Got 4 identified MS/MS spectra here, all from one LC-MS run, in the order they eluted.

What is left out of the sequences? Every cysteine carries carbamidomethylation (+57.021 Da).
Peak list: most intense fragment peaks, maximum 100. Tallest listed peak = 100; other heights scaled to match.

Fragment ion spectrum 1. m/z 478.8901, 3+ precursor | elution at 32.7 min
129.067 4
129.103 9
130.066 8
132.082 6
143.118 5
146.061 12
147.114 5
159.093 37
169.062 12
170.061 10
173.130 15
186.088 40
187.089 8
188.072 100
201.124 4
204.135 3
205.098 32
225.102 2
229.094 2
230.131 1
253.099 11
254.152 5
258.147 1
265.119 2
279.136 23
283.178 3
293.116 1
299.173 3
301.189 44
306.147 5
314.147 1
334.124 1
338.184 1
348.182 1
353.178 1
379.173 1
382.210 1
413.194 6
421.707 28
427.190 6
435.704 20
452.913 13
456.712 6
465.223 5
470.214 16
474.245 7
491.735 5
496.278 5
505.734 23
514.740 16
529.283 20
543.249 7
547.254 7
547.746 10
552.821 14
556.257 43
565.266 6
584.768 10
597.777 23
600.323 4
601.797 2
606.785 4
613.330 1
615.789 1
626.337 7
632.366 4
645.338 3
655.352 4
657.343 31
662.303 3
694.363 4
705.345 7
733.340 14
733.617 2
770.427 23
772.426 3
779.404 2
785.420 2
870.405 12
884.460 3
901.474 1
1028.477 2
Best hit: NNYRNAHSATTW [almost certain, 99%]
Mods: none; Elemental formula: C61H87N21O20; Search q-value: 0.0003
Explained peaks: {"imm(W)": 159.093, "y1-H2O": 187.089, "y1": 205.098, "b2": 229.094, "y2": 306.147, "b7-NH3++": 427.190, "b7++": 435.704, "b8-H2O++": 470.214, "b9-H2O++": 505.734, "b9++": 514.740, "y5-H2O": 547.254, "b10-H2O++": 556.257, "y5": 565.266, "b11-H2O++": 606.785, "b11++": 615.789, "b5": 662.303, "a6": 705.345, "b6": 733.340, "b7": 870.405, "b9": 1028.477}

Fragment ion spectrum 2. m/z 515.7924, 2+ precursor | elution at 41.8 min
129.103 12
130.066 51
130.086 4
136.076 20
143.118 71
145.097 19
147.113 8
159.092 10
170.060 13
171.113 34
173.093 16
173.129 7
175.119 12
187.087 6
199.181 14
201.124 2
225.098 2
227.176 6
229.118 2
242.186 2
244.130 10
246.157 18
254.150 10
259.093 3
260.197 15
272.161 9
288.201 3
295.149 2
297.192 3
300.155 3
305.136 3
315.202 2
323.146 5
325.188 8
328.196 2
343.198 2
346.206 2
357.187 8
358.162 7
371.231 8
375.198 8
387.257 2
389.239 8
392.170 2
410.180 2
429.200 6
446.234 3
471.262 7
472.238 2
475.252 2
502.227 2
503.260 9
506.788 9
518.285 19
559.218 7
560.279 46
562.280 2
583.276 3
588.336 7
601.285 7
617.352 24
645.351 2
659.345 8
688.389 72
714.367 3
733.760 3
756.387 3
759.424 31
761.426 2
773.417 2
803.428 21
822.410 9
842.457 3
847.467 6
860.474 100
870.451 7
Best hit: VATAADLELK [almost certain, 99%]
Mods: none; Elemental formula: C45H79N11O16; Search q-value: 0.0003
Explained peaks: {"y1-H2O": 129.103, "y1-NH3": 130.086, "a2": 143.118, "AT-CO internal": 145.097, "y1": 147.113, "b2": 171.113, "AT internal": 173.093, "DL-CO internal": 201.124, "DL internal": 229.118, "y2-H2O": 242.186, "ATA internal": 244.130, "b3-H2O": 254.150, "y2": 260.197, "b3": 272.161, "ADL internal": 300.155, "a4": 315.202, "b4-H2O": 325.188, "b4": 343.198, "DLE internal": 358.162, "y3-H2O": 371.231, "y3": 389.239, "ADLE internal": 429.200, "precursor-H2O++": 506.788, "y5": 617.352, "y6": 688.389, "y7": 759.424, "y8-H2O": 842.457, "y8": 860.474}

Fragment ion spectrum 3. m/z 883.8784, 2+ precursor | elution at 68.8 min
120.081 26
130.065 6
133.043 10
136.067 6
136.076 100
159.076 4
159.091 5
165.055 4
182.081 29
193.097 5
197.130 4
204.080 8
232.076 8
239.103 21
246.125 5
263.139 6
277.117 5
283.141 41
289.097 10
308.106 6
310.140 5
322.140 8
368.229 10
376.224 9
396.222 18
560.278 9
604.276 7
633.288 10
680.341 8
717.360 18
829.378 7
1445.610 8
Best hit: SAYPGQITSNMFCAGY [highly likely, 90%]
Mods: only the fixed ones; Elemental formula: C77H111N19O25S2; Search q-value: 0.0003
Explained peaks: {"imm(F)": 120.081, "imm(C(cam))": 133.043, "imm(Y)": 136.076, "b2": 159.076, "y1": 182.081, "CA-CO internal": 204.080, "CA internal": 232.076, "y2": 239.103, "PGQ internal": 283.141, "CAG internal": 289.097, "FC internal": 308.106, "y3": 310.140, "b3": 322.140, "PGQI internal": 396.222, "b6": 604.276, "b7": 717.360, "y13": 1445.610}

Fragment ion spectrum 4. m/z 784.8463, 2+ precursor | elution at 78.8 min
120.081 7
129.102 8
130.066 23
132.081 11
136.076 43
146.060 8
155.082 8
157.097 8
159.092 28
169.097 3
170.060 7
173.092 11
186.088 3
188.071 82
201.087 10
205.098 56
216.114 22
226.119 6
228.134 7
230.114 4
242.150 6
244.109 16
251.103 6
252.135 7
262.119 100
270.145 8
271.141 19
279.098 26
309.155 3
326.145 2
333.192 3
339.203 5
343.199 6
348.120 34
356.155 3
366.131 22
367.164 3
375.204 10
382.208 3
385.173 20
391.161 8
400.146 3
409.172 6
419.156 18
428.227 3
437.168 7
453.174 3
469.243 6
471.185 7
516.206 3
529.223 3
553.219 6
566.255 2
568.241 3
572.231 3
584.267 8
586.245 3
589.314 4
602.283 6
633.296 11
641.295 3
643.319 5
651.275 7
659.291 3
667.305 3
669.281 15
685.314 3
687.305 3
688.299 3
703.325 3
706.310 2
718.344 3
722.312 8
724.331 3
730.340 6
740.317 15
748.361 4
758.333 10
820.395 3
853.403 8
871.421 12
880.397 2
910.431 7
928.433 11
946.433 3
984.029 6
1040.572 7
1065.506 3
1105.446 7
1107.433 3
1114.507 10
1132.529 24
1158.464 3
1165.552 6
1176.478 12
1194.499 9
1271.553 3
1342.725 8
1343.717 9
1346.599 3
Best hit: YDSAPATDGSGTALGW [almost certain, 99%]
Mods: none; Elemental formula: C68H97N17O26; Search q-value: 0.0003
Explained peaks: {"imm(Y)": 136.076, "AT-H2O internal": 155.082, "imm(W)": 159.092, "AP internal": 169.097, "AT internal": 173.092, "y1": 205.098, "GTA internal": 230.114, "ALG internal": 242.150, "y2-H2O": 244.109, "a2": 251.103, "PAT-H2O internal": 252.135, "y2": 262.119, "PAT internal": 270.145, "b2": 279.098, "GTAL internal": 343.199, "b3-H2O": 348.120, "b3": 366.131, "y3": 375.204, "PATD internal": 385.173, "a4": 409.172, "b4-H2O": 419.156, "y4-H2O": 428.227, "b4": 437.168, "b5-H2O": 516.206, "PATDGS internal": 529.223, "b7-H2O": 688.299, "b7": 706.310, "y8": 748.361, "y10-H2O": 946.433, "b12-H2O": 1105.446, "y12": 1132.529, "b13-H2O": 1176.478, "b13": 1194.499, "b15-H2O": 1346.599}

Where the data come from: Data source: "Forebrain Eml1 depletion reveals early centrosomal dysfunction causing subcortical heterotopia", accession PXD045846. Source organism: Mus musculus. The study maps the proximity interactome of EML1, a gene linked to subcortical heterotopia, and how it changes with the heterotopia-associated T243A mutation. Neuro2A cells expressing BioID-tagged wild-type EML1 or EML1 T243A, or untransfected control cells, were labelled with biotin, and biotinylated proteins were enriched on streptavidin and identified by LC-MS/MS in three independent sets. The digesting enzyme was trypsin. Data were collected with HCD fragmentation on Q Exactive.